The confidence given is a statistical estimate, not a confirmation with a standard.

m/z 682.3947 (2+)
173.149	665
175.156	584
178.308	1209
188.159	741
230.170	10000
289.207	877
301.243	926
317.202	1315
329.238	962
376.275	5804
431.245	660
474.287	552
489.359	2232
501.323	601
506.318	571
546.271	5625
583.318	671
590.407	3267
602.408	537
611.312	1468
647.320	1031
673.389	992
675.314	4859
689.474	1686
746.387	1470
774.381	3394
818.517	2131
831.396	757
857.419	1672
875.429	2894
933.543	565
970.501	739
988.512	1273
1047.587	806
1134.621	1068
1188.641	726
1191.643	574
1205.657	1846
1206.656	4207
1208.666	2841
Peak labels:
376.275: y1
489.359: y2
590.407: y3
689.474: y4
818.517: y5
933.543: y6
1047.587: y7
317.202: b1
431.245: b2
546.271: b3
675.314: b4
774.381: b5
875.429: b6
988.512: b7
857.419: b6-H2O
970.501: b7-H2O
289.207: a1
647.320: a4
746.387: a5
673.389: p-H2O²⁺
230.170: cleaved tag
Proposed peptide: (tmt)-SNDEVTIK(tmt), 0.99
Modifications: a TMT 6/10/11-plex tag on the N-terminus and a TMT 6/10/11-plex tag on K8
Theoretical neutral mass: 1362.7760 Da
Bonds covered: 7 of 7
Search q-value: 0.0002
Measured neutral mass: 1362.775 Da
Order taken from the database: none

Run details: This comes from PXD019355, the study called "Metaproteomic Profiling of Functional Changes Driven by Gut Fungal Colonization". The origin of the sample is Mus musculus. Sample conditions: material: jejunal tissue. Peptides were produced with trypsin as the protease. Instrument used: Orbitrap Fusion Lumos. Fragmentation used: HCD.